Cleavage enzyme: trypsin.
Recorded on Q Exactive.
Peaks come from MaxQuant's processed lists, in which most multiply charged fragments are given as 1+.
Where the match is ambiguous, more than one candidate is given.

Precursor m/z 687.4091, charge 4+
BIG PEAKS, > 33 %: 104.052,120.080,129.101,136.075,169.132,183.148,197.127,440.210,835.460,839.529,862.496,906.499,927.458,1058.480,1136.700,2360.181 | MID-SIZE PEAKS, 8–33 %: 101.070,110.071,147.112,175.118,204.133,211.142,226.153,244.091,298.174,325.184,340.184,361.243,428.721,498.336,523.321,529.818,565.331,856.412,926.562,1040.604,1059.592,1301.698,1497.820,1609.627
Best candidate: PVPKPIEPTVPVQDLPLSPALQLIGK
Match confidence: 90%
PTMs: none; Molecular formula: C129H216N30O35; Theoretical neutral mass: 2745.6044 Da; Precursor error: +1.0 ppm; Share of listed intensity explained: 46%; Cleavages seen: 7 of 25; Stretches of unproven order: P1-V2, P3-D14, P16-L17, P19-I24
Annotated peaks:
101.070	Imm-Q
129.101	y1-H2O
147.112	y1
169.132	a2
197.127	b2
204.133	y2
298.174	PTV internal
325.184	PVQ internal
340.184	PIE internal
440.210	PVQD internal
523.321	PALQL internal
565.331	PKPIE internal
839.529	y8
926.562	y9
1040.604	b10-H2O
1136.700	y11
1497.820	b14